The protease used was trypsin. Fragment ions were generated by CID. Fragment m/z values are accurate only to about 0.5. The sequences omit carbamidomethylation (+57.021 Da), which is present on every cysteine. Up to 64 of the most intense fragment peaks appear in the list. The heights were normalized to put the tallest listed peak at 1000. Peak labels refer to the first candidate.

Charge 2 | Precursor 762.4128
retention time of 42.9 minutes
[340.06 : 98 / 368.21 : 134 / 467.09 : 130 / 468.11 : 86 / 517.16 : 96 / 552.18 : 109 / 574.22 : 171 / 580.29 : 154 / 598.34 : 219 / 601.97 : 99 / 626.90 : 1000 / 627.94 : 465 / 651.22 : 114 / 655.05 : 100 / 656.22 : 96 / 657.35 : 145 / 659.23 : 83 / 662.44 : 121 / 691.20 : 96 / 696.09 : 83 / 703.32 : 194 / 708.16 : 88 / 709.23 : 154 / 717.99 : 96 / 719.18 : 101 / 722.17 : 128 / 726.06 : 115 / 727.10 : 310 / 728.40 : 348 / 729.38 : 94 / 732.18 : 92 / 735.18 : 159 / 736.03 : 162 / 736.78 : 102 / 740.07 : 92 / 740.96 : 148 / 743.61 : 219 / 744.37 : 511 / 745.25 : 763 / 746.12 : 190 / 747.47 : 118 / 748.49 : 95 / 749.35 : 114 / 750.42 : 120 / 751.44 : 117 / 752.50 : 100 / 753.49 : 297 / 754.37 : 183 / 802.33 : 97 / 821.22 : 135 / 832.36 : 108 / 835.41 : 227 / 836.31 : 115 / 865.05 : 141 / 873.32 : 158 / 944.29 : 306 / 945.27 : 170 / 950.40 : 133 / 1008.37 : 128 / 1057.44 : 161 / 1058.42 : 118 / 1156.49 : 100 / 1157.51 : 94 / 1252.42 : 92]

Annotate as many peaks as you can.
517.16 y6, 574.22 y7, 703.32 y8, 802.33 y9, 873.32 y10, 944.29 y11, 1057.44 y12, 1156.49 y13, 368.21 b5, 467.09 b6, 580.29 b7, 651.22 b8, 950.40 b11, 340.06 a5, 552.18 a7, 753.49 precursor-H2O++, 945.27 y11 M+1, 1058.42 y12 M+1

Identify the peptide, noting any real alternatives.
PGGGVVIAAVEGGGNAAK (prob. 99%)

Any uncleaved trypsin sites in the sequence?
No site was missed.

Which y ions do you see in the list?
y6, y7, y8, y9, y10, y11, y12 and y13.

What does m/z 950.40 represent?
The peak at m/z 950.40 is the ion b11, which here means the first 11 residues (PGGGVVIAAVE), charge 1+.